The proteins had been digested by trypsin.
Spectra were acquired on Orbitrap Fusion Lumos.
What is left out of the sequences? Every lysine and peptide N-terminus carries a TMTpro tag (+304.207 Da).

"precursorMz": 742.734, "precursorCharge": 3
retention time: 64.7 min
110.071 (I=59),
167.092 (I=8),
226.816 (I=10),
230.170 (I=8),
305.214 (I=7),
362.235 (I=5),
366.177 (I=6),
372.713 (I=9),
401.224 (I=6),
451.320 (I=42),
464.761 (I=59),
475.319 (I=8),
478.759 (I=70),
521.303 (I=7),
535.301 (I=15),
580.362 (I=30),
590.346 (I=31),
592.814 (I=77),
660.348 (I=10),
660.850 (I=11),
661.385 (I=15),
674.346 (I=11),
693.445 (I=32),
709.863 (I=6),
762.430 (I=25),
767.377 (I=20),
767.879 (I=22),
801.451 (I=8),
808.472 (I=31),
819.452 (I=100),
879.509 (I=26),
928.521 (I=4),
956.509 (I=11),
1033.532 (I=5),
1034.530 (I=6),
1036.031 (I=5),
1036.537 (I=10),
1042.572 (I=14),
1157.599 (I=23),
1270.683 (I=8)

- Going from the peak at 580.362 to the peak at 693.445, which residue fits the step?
  They sit 113.083 apart, and that matches leucine or isoleucine (L/I) (residue mass 113.084).

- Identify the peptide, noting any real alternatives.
  GIDATGHIDYADLEK
Posterior probability: 99%

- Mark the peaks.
  - H immonium, 110.071
- cleaved tag, 305.214
- b1, 362.235
- HID internal, 366.177
- y1, 451.320
- b2, 475.319
- b7^2+, 478.759
- b8^2+, 535.301
- y2, 580.362
- b3, 590.346
- b9^2+, 592.814
- b4, 661.385
- b10^2+, 674.346
- y3, 693.445
- b11^2+, 709.863
- b5, 762.430
- b12^2+, 767.377
- b12^2+ isotope, 767.879
- y4, 808.472
- b6, 819.452
- y5, 879.509
- a7, 928.521
- b7, 956.509
- y6, 1042.572
- y7, 1157.599
- y8, 1270.683

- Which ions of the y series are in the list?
  y1, y2, y3, y4, y5, y6, y7 and y8.

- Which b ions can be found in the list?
  b1, b2, b3, b4, b5, b6, b7, b8, b9, b10, b11 and b12.

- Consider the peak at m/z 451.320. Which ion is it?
  m/z 451.320 is y1: the last residue (K), charge 1+.